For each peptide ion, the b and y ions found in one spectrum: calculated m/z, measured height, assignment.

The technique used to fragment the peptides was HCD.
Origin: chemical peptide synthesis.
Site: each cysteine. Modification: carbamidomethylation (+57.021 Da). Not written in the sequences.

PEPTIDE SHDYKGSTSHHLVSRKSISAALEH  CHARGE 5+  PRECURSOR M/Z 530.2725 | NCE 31
156.077 / 100 (y1); 225.098 / 37 (b2); 235.124 / 8 (y4++); 285.119 / 9 (y2); 316.145 / 2 (b5++);
340.125 / 40 (b3); 344.656 / 2 (b6++); 398.203 / 4 (y3); 413.183 / 8 (b11+++); 450.878 / 3 (b12+++);
469.241 / 7 (y4); 478.264 / 2 (y9++); 503.188 / 7 (b4); 516.627 / 27 (y14+++); 540.278 / 4 (y5);
550.741 / 20 (b10++); 562.313 / 3 (y15+++); 591.324 / 3 (y16+++); 599.831 / 4 (y11++); 619.271 / 8 (b11++);
625.006 / 5 (y17+++); 627.310 / 7 (y6); 631.283 / 3 (b5); 636.654 / 4 (b17+++); 649.365 / 24 (y12++);
654.017 / 4 (y18+++); 673.024 / 32 (y19+++); 705.907 / 21 (y13++); 715.722 / 3 (y20+++); 725.347 / 2 (b13++);
727.038 / 3 (b20+++); 750.717 / 15 (b21+++); 774.436 / 4 (y14++); 788.412 / 5 (b22+++); 876.385 / 2 (b8)

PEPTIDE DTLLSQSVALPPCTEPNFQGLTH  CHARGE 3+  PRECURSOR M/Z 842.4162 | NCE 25
156.077 / 11 (y1); 217.082 / 2 (b2); 257.124 / 4 (y2); 330.166 / 5 (b3); 427.230 / 3 (y4);
443.250 / 5 (b4); 457.230 / 11 (y8++); 530.282 / 3 (b5); 555.289 / 2 (y5); 658.341 / 2 (b6);
700.817 / 3 (y12++); 745.373 / 3 (b7); 749.343 / 100 (y13++); 805.885 / 3 (y14++); 913.453 / 19 (y8);
915.478 / 12 (b9); 1028.562 / 8 (b10); 1042.495 / 2 (y9); 1143.543 / 3 (y10); 1400.626 / 3 (y12)

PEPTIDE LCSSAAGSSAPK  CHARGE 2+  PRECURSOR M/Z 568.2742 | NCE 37
147.113 / 8 (y1); 244.166 / 95 (y2); 274.122 / 39 (b2); 315.203 / 22 (y3); 361.154 / 4 (b3);
402.235 / 16 (y4); 489.267 / 11 (y5); 511.732 / 2 (y11++); 546.288 / 39 (y6); 617.325 / 46 (y7);
688.362 / 29 (y8); 775.394 / 37 (y9); 862.427 / 100 (y10); 1022.457 / 18 (y11)

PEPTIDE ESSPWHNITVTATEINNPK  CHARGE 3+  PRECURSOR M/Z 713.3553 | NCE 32
147.113 / 10 (y1); 217.082 / 10 (b2); 244.166 / 33 (y2); 358.208 / 18 (y3); 408.217 / 5 (y7++);
472.251 / 37 (y4); 526.743 / 10 (b9++); 576.278 / 4 (b10++); 585.336 / 62 (y5); 626.801 / 5 (b11++);
714.378 / 55 (y6); 724.305 / 10 (b6); 776.410 / 3 (y14++); 815.426 / 100 (y7); 838.348 / 15 (b7);
869.450 / 9 (y15++); 886.463 / 54 (y8); 951.432 / 24 (b8); 961.492 / 4 (y17++); 987.511 / 58 (y9);
996.477 / 3 (b18++); 1052.480 / 20 (b9); 1086.579 / 20 (y10); 1151.548 / 13 (b10); 1187.627 / 8 (y11);
1252.596 / 5 (b11); 1323.633 / 3 (b12)

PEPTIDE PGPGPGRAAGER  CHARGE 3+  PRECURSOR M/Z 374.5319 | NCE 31
155.081 / 14 (b2); 175.119 / 10 (y1); 309.156 / 2 (b4); 407.220 / 13 (y8++); 435.731 / 25 (y9++);
484.257 / 48 (y10++); 503.257 / 4 (y5); 512.768 / 100 (y11++)

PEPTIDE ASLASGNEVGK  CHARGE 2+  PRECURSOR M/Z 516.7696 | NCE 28
147.113 / 12 (y1); 159.076 / 19 (b2); 204.134 / 16 (y2); 272.160 / 20 (b3); 303.203 / 6 (y3);
343.198 / 12 (b4); 381.193 / 5 (y8++); 430.230 / 6 (b5); 437.735 / 16 (y9++); 481.251 / 6 (y10++);
601.294 / 6 (b7); 603.310 / 36 (y6); 690.342 / 94 (y7); 761.379 / 100 (y8); 874.463 / 17 (y9)

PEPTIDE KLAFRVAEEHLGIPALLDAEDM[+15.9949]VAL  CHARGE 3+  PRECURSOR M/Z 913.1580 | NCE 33
132.102 / 13 (y1); 203.139 / 24 (y2); 242.186 / 1 (b2); 302.207 / 3 (y3); 449.243 / 2 (y4);
522.795 / 1 (b9++); 591.325 / 24 (b10++); 616.393 / 2 (b5); 647.867 / 21 (b11++); 676.378 / 72 (b12++);
732.920 / 100 (b13++); 781.446 / 7 (b14++); 786.498 / 2 (b7); 816.965 / 50 (b15++); 873.507 / 66 (b16++);
915.541 / 6 (b8); 930.049 / 30 (b17++); 987.562 / 42 (b18++); 1023.081 / 17 (b19++); 1044.584 / 5 (b9);
1087.602 / 13 (b20++); 1145.115 / 32 (b21++); 1181.643 / 4 (b10); 1218.633 / 15 (b22++); 1268.167 / 2 (b23++);
1294.727 / 3 (b11); 1464.832 / 8 (b13)

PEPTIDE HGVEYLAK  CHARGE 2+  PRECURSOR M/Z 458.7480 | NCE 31
147.113 / 100 (y1); 195.088 / 26 (b2); 212.103 / 9 (b4++); 218.150 / 45 (y2); 294.156 / 10 (b3);
331.234 / 10 (y3); 423.199 / 18 (b4); 586.262 / 52 (b5); 699.346 / 42 (b6); 770.383 / 26 (b7);
779.430 / 37 (y7)

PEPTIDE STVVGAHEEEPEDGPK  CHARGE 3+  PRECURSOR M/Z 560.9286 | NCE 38
147.113 / 36 (y1); 189.087 / 53 (b2); 244.166 / 31 (y2); 301.187 / 100 (y3); 416.214 / 27 (y4);
583.752 / 68 (y10++); 619.270 / 19 (y11++); 642.309 / 52 (y6); 647.781 / 29 (y12++); 697.315 / 51 (y13++);
746.849 / 10 (y14++); 771.352 / 12 (y7); 900.395 / 29 (y8); 1029.437 / 35 (y9); 1166.496 / 12 (y10)

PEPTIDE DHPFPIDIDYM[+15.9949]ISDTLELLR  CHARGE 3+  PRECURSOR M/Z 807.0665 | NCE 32
175.119 / 19 (y1); 253.093 / 39 (b2); 288.203 / 8 (y2); 350.146 / 5 (b3); 401.287 / 13 (y3);
411.693 / 4 (b7++); 468.235 / 2 (b8++); 497.214 / 23 (b4); 525.748 / 9 (b9++); 530.330 / 15 (y4);
594.267 / 3 (b5); 607.280 / 2 (b10++); 643.414 / 13 (y5); 680.798 / 5 (b11++); 707.351 / 11 (b6);
744.461 / 28 (y6); 799.411 / 4 (y13++); 822.378 / 26 (b7); 859.488 / 32 (y7); 935.462 / 13 (b8);
946.520 / 100 (y8); 1050.489 / 51 (b9); 1059.604 / 46 (y9); 1206.640 / 7 (y10); 1213.552 / 18 (b10);
1360.588 / 9 (b11); 1369.703 / 1 (y11)

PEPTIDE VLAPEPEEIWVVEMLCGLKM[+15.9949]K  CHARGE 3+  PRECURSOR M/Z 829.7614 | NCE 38
147.113 / 8 (y1); 213.160 / 100 (b2); 284.197 / 14 (b3); 294.148 / 13 (y2); 381.250 / 4 (b4);
422.243 / 11 (y3); 592.349 / 13 (y5); 752.379 / 20 (y6); 755.385 / 15 (y12++); 865.463 / 13 (y7);
989.496 / 8 (y16++); 996.504 / 13 (y8); 1125.547 / 17 (y9); 1224.615 / 16 (y10); 1323.683 / 12 (y11);
1509.763 / 13 (y12)

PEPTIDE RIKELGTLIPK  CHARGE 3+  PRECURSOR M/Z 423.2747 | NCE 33
147.113 / 23 (y1); 199.647 / 1 (b3++); 235.670 / 1 (y4++); 244.166 / 100 (y2); 264.169 / 11 (b4++);
270.192 / 11 (b2); 320.711 / 9 (b5++); 349.221 / 2 (b6++); 357.250 / 13 (y3); 398.287 / 21 (b3);
399.745 / 5 (b7++); 456.287 / 12 (b8++); 470.334 / 5 (y4); 512.829 / 1 (b9++); 527.330 / 28 (b4);
556.358 / 2 (y10++); 571.381 / 3 (y5); 628.403 / 15 (y6); 640.414 / 7 (b5); 697.436 / 5 (b6);
741.487 / 3 (y7); 798.483 / 10 (b7); 911.567 / 18 (b8); 1024.651 / 2 (b9)

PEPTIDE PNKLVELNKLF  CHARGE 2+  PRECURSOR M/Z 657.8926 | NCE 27
166.086 / 9 (y1); 212.103 / 21 (b2); 279.170 / 15 (y2); 340.198 / 20 (b3); 341.200 / 2 (b6++);
407.265 / 7 (y3); 453.282 / 26 (b4); 454.764 / 1 (b8++); 518.811 / 33 (b9++); 521.308 / 7 (y4);
552.345 / 29 (y9++); 552.350 / 29 (b5); 575.353 / 100 (b10++); 609.366 / 8 (y10++); 634.392 / 7 (y5);
681.393 / 11 (b6); 763.435 / 16 (y6); 794.477 / 11 (b7); 862.503 / 20 (y7); 908.520 / 11 (b8);
975.587 / 13 (y8); 1036.615 / 12 (b9); 1103.682 / 9 (y9); 1149.699 / 1 (b10); 1217.725 / 3 (y10)